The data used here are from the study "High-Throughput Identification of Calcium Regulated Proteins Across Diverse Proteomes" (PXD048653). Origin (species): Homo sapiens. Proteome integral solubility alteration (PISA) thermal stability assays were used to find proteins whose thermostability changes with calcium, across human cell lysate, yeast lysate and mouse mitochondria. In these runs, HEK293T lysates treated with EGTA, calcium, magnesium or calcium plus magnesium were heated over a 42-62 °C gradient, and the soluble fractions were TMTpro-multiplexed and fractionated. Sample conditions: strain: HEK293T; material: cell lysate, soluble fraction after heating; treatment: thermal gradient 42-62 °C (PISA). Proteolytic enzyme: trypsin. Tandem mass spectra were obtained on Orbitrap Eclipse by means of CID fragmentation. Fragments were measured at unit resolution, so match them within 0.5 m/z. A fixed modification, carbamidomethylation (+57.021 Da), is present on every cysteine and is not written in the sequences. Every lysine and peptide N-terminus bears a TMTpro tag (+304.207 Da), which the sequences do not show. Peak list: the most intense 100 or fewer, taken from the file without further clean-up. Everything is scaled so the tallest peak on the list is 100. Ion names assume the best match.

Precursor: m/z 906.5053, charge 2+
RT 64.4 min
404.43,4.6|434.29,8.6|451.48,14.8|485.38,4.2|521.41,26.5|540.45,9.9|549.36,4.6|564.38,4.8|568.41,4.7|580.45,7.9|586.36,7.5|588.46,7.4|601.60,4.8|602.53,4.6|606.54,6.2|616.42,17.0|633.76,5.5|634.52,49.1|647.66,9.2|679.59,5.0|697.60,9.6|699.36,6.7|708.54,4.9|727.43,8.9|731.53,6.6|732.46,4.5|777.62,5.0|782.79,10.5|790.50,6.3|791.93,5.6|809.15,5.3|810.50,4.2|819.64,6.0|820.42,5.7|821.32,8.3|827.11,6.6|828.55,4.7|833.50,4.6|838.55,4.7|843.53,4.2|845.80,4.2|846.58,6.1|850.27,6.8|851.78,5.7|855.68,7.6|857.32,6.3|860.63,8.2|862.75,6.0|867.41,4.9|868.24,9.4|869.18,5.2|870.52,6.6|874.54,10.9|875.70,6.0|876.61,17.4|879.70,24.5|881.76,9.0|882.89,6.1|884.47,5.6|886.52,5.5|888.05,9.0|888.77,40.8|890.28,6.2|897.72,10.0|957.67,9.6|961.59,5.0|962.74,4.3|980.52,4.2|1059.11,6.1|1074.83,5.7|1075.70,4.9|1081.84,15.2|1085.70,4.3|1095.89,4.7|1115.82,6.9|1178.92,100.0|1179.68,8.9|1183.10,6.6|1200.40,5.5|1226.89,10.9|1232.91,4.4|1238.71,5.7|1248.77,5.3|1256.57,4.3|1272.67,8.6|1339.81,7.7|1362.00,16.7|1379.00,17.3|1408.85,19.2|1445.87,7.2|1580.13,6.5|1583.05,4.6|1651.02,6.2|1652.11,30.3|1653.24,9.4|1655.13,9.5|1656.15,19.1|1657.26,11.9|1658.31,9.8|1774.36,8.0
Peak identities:
  434.29 b1
  451.48 y1
  521.41 b2
  580.45 y2
  606.54 a3
  616.42 b3-H2O
  634.52 b3
  727.43 y3
  731.53 b4
  810.50 b5-H2O
  828.55 b5
  838.55 y4-NH3
  855.68 y4
  897.72 precursor-H2O++
  957.67 b6
  1081.84 y6
  1085.70 b7
  1178.92 y7
  1232.91 b8
  1362.00 b9 or y9-NH3
  1379.00 y9
What it could be:
- ESLPPEQFEK, probability 99%
Elemental formula: C70[13C]14H132N14[15N]4O25; Theoretical neutral mass: 1810.9962 Da; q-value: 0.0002; From protein: Peroxisomal biogenesis factor 19 (PEX19, P40855); Position in protein: 208-217; Neutral mass: 1810.996 Da